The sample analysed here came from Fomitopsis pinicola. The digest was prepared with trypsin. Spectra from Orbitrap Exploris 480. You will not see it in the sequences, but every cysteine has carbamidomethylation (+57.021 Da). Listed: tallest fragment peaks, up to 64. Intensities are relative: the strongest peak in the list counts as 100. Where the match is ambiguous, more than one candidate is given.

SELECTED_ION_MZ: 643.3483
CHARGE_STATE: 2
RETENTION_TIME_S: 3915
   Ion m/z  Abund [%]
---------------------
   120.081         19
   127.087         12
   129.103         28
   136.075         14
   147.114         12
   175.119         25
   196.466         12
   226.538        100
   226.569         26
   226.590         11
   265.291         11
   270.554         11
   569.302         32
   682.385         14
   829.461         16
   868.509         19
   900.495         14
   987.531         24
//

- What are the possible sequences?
  - QGLSAFLPPAER (high, 99%)

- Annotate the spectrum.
  y1 (175.119); y5 (569.302); y6 (682.385); y7 (829.461); y8 (900.495); y9 (987.531); Imm-F (120.081)

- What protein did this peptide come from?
  Stealth protein CR3 conserved region 3 domain-containing protein (FOMPIDRAFT_1031336, S8FAL3, Fomitopsis schrenkii), residues 522 to 533.